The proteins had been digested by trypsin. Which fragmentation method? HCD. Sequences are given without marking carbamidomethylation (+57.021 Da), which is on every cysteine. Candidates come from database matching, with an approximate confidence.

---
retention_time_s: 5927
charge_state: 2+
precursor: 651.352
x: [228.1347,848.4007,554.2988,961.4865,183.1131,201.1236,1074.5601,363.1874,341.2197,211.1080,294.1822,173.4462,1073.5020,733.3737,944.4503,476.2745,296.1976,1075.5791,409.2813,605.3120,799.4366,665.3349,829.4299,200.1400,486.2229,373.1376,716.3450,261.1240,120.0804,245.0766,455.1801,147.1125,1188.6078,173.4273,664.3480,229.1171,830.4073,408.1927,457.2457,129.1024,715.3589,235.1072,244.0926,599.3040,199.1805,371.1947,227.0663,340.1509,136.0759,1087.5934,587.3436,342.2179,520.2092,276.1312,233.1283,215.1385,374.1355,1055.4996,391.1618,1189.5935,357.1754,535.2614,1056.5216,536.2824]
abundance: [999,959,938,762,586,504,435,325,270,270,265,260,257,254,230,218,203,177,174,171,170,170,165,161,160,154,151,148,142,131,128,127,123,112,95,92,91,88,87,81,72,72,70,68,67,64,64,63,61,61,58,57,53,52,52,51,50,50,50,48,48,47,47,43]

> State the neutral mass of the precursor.
1300.689 Da, from (m/z − 1.00728) × 2.

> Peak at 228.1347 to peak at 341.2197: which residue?
A gap of 113.0850 fits leucine or isoleucine (L/I), residue mass 113.0841.

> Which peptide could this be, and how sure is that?
LNLLDQELSEK, probability 0.99

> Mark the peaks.
  129.1024 y1-H2O
  147.1125 y1
  183.1131 internal-LS-H2O
  200.1400 a2
  201.1236 internal-LS
  211.1080 b2-NH3
  228.1347 b2
  244.0926 internal-DQ
  341.2197 b3
  357.1754 internal-LDQ
  363.1874 y3
  371.1947 internal-QEL
  373.1376 internal-DQE
  476.2745 y4
  486.2229 internal-LDQE
  605.3120 y5
  715.3589 y6-H2O
  716.3450 y6-NH3
  733.3737 y6
  848.4007 y7
  944.4503 y8-NH3
  961.4865 y8
  1074.5601 y9
  1188.6078 y10
Apparently also in the isolation window: EVEDFQPYFK (2+, m/z 651.31): b2 229.1171, y2 294.1822, y3 457.2457, y4 554.2988, y6 829.4299, y8 1073.5020